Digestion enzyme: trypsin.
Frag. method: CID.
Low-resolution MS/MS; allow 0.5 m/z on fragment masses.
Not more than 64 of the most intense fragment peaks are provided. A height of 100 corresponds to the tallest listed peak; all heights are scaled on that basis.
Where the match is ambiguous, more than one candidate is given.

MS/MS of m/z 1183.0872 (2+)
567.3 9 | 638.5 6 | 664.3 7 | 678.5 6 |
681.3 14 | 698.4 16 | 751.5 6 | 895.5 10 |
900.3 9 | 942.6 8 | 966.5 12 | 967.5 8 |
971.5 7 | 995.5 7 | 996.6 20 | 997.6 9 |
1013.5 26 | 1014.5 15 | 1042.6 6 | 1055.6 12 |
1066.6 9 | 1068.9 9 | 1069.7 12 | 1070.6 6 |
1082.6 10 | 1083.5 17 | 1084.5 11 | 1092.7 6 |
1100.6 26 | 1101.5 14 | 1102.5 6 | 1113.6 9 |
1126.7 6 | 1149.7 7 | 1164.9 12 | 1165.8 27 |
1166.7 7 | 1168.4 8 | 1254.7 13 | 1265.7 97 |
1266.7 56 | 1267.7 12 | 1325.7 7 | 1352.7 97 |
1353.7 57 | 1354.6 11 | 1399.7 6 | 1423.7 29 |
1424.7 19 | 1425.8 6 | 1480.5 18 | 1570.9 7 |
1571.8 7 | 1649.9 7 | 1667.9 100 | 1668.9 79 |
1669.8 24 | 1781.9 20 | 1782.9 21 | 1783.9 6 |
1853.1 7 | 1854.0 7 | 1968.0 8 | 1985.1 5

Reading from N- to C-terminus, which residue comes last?
K, lysine.

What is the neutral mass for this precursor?
Neutral mass: 2364.160 Da; formula: (m/z − 1.00728) × 2.

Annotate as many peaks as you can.
638.5: y6
751.5: y7 +L
895.5: y9 +GS
966.5: y10 +A
1265.7: y13 +PSD
1352.7: y14 +S
1423.7: y15 +A
1570.9: y16 +F
1667.9: y17 +P
1781.9: y18 +N
1853.1: y19 +A
1068.9: y22 2+ +LGN
1126.7: y23 2+ +D
698.4: b7
942.6: b9 +PF
1013.5: b10 +A
1100.6: b11 +S
1399.7: b14 +PSD
1985.1: b21
1649.9: y17-H2O
681.3: b7-NH3
995.5: b10-H2O
996.6: b10-NH3
1082.6: b11-H2O
1083.5: b11-NH3
1968.0: b21-NH3
567.3: y5 or b6-NH3
967.5: y10 isotope
997.6: b10-NH3 isotope
1014.5: b10 isotope
1084.5: b11-NH3 isotope
1101.5: b11 isotope
1266.7: y13 isotope
1353.7: y14 isotope
1424.7: y15 isotope
1571.8: y16 isotope
1668.9: y17 isotope
1782.9: y18 isotope
1854.0: y19 isotope

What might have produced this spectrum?
* LDLGNANPFASPSDAGSLASVAYK - confident, 99%

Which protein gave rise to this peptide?
Eukaryotic translation initiation factor 3 subunit 7 (CHLRE_05g242300v5, A0A2K3DSI2), residues 325 to 348.